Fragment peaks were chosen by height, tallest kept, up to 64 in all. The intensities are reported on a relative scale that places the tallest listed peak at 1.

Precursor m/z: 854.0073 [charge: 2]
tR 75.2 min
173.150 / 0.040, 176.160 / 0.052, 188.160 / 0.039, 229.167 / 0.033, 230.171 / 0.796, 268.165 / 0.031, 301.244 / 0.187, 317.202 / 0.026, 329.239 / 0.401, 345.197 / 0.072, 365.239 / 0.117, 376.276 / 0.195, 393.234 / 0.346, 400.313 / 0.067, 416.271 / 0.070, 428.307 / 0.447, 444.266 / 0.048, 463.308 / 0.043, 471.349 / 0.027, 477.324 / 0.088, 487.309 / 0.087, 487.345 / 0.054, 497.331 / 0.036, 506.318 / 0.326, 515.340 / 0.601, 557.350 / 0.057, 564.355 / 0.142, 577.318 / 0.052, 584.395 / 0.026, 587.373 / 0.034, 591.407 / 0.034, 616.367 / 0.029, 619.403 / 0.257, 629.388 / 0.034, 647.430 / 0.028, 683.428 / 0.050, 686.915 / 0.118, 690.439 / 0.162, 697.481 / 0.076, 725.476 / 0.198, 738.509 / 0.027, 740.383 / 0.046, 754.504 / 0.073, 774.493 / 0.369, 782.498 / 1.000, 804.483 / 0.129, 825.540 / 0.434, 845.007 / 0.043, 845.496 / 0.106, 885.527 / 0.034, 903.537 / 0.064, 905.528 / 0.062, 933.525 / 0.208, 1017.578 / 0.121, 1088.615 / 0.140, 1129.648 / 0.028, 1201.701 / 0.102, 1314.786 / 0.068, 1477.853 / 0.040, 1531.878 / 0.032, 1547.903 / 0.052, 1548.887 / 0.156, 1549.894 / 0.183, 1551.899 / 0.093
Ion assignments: 376.276 [y1 +K(tmt)]; 477.324 [y2 +T]; 564.355 [y3 +S]; 774.493 [y5 +PL]; 903.537 [y6 +E]; 1017.578 [y7 +N]; 1088.615 [y8 +A]; 1201.701 [y9 +L]; 1314.786 [y10 +L]; 393.234 [b1 +(tmt)-Y]; 506.318 [b2 +L]; 619.403 [b3 +L]; 690.439 [b4 +A]; 804.483 [b5 +N]; 933.525 [b6 +E]; 885.527 [y6-18]; 365.239 [a1]; 591.407 [a3]; 905.528 [a6]; 845.007 [parent-18(2+)]; 845.496 [parent-17(2+)]; 230.171 [tag ion]
Top hit: (tmt)-YLLANEPLSTK(tmt)
Conf.: confident
Modifications: a TMT 6/10/11-plex tag on the N-terminus and a TMT 6/10/11-plex tag on K11; Chemical formula: C73[13C]8H133N15[15N]2O22; Calculated monoisotopic mass: 1706.0020 Da; Mass error: -1.2 ppm; Intensity explained: 43%; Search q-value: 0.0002; From protein: Multicomponent Na+:H+ antiporter subunit B (Synpcc7942_1468, Q31N71); Observed mass: 1706.000 Da; Stretches of unproven order: P7-L8

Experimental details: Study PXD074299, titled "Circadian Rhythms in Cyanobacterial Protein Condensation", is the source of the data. In terms of species, the sample is from Synechococcus elongatus PCC 7942 = FACHB-805. Sample conditions: strain: PCC 7942; time: dusk; extract: insoluble pellet fraction. Proteins were digested with trypsin. The instrument in this experiment was Orbitrap Fusion Lumos; ions were fragmented by HCD.